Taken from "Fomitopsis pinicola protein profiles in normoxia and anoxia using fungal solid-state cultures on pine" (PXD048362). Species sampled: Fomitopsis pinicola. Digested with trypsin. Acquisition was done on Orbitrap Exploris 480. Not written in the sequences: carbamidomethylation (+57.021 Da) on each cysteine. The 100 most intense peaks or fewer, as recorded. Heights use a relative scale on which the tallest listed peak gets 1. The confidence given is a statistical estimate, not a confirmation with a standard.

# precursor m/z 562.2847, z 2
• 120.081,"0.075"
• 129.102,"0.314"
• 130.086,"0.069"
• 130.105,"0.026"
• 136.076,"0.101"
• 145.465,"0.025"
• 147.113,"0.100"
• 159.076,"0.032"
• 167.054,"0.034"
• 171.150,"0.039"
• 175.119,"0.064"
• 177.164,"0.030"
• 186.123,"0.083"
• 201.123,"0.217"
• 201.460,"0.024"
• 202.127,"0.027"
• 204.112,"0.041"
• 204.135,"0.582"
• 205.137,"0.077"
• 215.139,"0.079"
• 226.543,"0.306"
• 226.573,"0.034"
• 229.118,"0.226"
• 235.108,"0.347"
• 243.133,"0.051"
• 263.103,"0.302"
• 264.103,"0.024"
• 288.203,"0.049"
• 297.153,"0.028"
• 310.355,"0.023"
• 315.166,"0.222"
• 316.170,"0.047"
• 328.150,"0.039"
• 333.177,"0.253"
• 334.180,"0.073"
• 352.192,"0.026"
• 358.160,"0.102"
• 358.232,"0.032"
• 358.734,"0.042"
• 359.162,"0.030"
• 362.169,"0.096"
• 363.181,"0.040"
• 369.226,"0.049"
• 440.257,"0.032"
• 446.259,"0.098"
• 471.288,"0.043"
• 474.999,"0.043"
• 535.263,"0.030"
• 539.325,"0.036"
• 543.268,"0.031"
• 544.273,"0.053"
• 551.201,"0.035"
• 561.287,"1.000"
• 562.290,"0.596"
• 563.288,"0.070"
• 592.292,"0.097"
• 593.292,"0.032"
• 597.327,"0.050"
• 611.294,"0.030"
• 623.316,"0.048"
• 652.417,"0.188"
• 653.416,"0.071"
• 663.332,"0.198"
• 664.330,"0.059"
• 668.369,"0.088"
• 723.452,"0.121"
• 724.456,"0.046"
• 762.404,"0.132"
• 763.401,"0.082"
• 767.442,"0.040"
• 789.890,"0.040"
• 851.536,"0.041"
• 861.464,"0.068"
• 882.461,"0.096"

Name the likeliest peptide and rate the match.
DFVVAGTASEK (99%)

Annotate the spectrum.
147.113 y1, 363.181 y3, 535.263 y5, 592.292 y6, 663.332 y7, 762.404 y8, 861.464 y9, 263.103 b2, 362.169 b3, 129.102 y1-H2O, 130.086 y1-NH3, 235.108 a2, 120.081 immonium F, 130.105 y1-H2O+i, 593.292 y6+i, 664.330 y7+i, 763.401 y8+i
Another precursor seems to contribute: LEDVEVAPPR/2 at m/z 562.80, with 175.119 y1, 243.133 b2, 358.160 b3, 369.226 y3, 440.257 y4, 539.325 y5, 668.369 y6, 767.442 y7, 882.461 y8